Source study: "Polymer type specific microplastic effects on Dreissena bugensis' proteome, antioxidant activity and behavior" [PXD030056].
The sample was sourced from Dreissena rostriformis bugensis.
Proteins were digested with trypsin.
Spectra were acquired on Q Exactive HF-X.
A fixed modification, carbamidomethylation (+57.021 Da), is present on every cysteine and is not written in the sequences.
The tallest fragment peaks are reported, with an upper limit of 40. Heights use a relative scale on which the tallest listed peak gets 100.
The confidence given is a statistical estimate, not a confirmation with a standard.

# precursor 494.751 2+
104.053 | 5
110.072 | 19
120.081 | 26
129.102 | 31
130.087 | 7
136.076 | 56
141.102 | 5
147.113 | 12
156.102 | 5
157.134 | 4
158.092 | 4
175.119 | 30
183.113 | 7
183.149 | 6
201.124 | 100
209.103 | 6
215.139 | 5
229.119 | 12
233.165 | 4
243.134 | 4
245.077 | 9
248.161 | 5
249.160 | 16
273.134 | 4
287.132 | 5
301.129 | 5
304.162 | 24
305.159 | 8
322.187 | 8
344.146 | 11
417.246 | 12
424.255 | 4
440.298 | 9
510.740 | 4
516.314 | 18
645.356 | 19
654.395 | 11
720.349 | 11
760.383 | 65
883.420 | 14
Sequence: DIDEVIER [very strong]
Modified residues: none | Monoisotopic mass: 987.4873 Da | Intensity explained: 52% | Cleavages seen: 6 of 7 | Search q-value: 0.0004 | Neutral mass: 987.487 Da
Peaks accounted for:
158.092 y(1)-NH3
175.119 y(1)
201.124 a(2)
215.139 IE-CO internal
229.119 b(2)
243.134 IE internal
245.077 DE internal
287.132 y(2)-NH3
304.162 y(2)
344.146 b(3)
417.246 y(3)
516.314 y(4)
645.356 y(5)
760.383 y(6)